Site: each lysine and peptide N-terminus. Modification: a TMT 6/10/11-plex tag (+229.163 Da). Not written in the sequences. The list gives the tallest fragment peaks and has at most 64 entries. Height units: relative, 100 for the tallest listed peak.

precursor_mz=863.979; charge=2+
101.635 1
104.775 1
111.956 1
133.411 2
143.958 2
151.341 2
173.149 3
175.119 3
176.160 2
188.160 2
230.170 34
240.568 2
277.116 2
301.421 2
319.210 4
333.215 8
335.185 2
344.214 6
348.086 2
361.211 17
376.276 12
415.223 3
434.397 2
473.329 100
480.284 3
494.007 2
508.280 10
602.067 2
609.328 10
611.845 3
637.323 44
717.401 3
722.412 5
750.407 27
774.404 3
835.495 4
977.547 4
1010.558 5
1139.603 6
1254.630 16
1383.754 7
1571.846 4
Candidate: MFEIIFEDPK
Chance of being right: 0.99
Other contenders: none close
Calculated monoisotopic mass: 1725.9417 Da | Share of listed intensity explained: 82% | Cleavages seen: 8 of 9 | From protein: Bifunctional glutamate/proline--tRNA ligase (EPRS1, A0A8P0SFT2) | Location: 1248-1257 | Order taken from the database: I5-F6
Marked peaks:
376.276	y1
473.329	y2
717.401	y4
977.547	y6
361.211	b1
508.280	b2
637.323	b3
750.407	b4
1010.558	b6
1139.603	b7
1254.630	b8
333.215	a1
480.284	a2
609.328	a3
722.412	a4
277.116	internal FE
230.170	cleaved tag

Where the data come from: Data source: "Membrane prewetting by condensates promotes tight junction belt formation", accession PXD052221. Taxonomy: Canis lupus familiaris. Sample conditions: strain: MDCK-II. Proteins were proteolysed with trypsin. Data acquired on Orbitrap Fusion Lumos.